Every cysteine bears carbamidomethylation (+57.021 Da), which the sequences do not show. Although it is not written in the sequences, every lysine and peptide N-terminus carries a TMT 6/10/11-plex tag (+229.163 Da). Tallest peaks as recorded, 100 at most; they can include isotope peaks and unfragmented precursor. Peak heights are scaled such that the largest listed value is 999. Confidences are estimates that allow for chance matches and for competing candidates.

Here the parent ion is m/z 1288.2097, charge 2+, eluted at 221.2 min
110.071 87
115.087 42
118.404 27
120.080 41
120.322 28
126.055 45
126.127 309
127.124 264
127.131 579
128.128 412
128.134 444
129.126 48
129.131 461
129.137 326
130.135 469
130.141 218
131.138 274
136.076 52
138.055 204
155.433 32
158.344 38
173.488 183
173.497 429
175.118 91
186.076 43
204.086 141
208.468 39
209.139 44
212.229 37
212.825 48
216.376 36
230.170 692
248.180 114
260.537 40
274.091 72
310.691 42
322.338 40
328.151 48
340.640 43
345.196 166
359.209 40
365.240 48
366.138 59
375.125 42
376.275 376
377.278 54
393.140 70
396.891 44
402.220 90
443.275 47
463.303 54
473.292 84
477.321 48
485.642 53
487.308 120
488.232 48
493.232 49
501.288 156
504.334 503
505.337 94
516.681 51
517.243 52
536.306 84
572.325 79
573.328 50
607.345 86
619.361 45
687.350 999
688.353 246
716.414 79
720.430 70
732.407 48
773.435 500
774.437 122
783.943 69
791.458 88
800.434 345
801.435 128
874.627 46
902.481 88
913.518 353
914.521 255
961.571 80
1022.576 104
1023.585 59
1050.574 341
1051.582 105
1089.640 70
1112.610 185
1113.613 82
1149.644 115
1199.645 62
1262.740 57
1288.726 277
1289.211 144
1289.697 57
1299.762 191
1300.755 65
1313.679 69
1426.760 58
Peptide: DGVADILHVLNSPLEGPDQK
Conf.: high
Modified residues: only the fixed ones | Formula: C108[13C]8H189N27[15N]2O36 | Matched intensity: 73% | Bonds covered: 18 of 19 | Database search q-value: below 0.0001 | Precursor neutral mass: 2574.405 Da
Ion assignments:
- b(5), 687.350
- tag ion, 230.170
- reporter, 127.131
- y(2), 504.334
- y(5), 773.435
- reporter, 130.135
- reporter, 129.131
- reporter, 128.134
- reporter, 128.128
- y(1), 376.275
- b(7), 913.518
- b(6), 800.434
- b(8), 1050.574
- reporter, 129.137
- reporter, 126.127
- reporter, 131.138
- reporter, 127.124
- b(7) 13C, 914.521
- b(5) 13C, 688.353
- reporter, 130.141
- y(8), 1112.610
- b(1), 345.196
- b(3), 501.288
- b(6) 13C, 801.435
- y(5) 13C, 774.437
- y(2)-17, 487.308
- b(9), 1149.644
- b(8) 13C, 1051.582
- a(8), 1022.576
- y(2) 13C, 505.337
- b(2), 402.220
- y(6), 902.481
- immonium H, 110.071
- a(3), 473.292
- y(8) 13C, 1113.613
- y(4), 716.414
- b(4), 572.325
- y(10), 1313.679
- y(9), 1199.645
- a(8) 13C, 1023.585
- y(11), 1426.760
- b(10), 1262.740
- int. ILHV, 463.303
- y(1) 13C, 377.278
- b(4) 13C, 573.328
- b(12)(2+), 732.407
- reporter, 129.126
- y(3), 619.361

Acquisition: Material from Sus scrofa domesticus was analysed. Protease used: trypsin. Spectra were recorded on Orbitrap Fusion using HCD fragmentation.